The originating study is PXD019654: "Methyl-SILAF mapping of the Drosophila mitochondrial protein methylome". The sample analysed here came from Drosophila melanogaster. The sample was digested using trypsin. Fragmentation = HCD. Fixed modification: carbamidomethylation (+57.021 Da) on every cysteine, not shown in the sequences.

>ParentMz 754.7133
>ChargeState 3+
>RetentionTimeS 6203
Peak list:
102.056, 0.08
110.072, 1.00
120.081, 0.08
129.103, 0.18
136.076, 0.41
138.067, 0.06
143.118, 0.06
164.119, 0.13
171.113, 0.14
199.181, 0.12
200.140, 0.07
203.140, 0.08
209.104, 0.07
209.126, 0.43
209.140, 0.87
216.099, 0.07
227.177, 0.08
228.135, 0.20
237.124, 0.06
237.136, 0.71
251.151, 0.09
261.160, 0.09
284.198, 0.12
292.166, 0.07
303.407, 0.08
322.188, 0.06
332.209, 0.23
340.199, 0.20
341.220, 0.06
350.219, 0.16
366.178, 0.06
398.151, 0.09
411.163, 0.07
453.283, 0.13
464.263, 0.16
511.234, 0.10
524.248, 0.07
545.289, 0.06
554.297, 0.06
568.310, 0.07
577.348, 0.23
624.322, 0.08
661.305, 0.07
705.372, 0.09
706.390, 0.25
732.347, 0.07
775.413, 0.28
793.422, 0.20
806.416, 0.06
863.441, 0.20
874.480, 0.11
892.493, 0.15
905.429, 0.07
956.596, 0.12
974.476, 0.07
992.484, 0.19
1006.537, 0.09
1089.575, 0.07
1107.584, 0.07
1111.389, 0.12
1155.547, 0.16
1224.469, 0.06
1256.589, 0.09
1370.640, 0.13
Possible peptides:
1) HVINLESVNTYEGTHDIHAL: 99%
Chemical formula: C99H152N28O33 | Calculated mass: 2261.1077 Da | Error: +4.6 ppm | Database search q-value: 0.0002 | From protein: glutaryl-CoA dehydrogenase (ETF) (152078_at, Q9VMC6) | Taxon: Drosophila melanogaster | Observed mass: 2261.118 Da | Termini: one end was not made by the enzyme | Order not fixed by the main ion series: H1-V2, A19-L20
Assigned peaks:
110.072: imm(H)
209.140: a2
237.136: b2
136.076: imm(Y)
775.413: b7-H2O
706.390: b6
577.348: b5
332.209: b3-H2O
228.135: internal IN
340.199: y3
793.422: b7
863.441: y8
992.484: y9
1155.547: y10
464.263: b4
350.219: b3
892.493: b8
453.283: y4
1370.640: y12
874.480: b8-H2O
251.151: internal IH
705.372: y6
1006.537: b9
1256.589: y11
203.140: y2
102.056: imm(E)
209.104: internal HA
1107.584: b10
905.429: b16++
1089.575: b10-H2O
216.099: internal NT
974.476: y9-H2O
411.163: internal GTHD
200.140: internal IN-CO
568.310: y5
366.178: internal HDI
322.188: y3-H2O
554.297: b10++
341.220: internal INL
806.416: y7
545.289: b10-H2O++